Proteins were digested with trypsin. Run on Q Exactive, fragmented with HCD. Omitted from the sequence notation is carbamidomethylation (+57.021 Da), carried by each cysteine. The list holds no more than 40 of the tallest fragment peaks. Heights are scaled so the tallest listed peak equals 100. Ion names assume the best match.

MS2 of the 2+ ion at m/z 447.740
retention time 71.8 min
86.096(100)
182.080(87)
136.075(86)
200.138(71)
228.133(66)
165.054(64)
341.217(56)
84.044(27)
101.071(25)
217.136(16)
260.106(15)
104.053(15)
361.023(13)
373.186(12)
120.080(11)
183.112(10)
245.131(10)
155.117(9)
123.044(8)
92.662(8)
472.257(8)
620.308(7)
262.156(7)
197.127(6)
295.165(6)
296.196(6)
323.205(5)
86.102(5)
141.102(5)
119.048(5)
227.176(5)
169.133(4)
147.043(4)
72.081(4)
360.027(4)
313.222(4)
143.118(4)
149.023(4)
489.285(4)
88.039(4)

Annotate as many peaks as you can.
84.04 = imm(Q-NH3), 86.10 = imm(L/I), 101.07 = imm(Q), 104.05 = imm(M), 136.08 = imm(Y), 182.08 = y1, 200.14 = a2, 217.14 = LM-CO internal, 227.18 = IL internal, 228.13 = b2, 245.13 = LM internal, 260.11 = MQ internal, 295.17 = y2, 313.22 = a3, 323.21 = b3-H2O, 341.22 = b3, 373.19 = LMQ internal, 472.26 = b4

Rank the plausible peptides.
NILMQLY - very high

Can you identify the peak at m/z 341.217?
The ion b3 accounts for m/z 341.217: the first 3 residues (NIL), charge 1+.

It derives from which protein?
SPARC-like protein 1 (SPARCL1, Q14515), residues 533 to 539.

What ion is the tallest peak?
Identity of m/z 86.096: imm(L/I) - the immonium ion of leucine or isoleucine.

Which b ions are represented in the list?
b2, b3 and b4.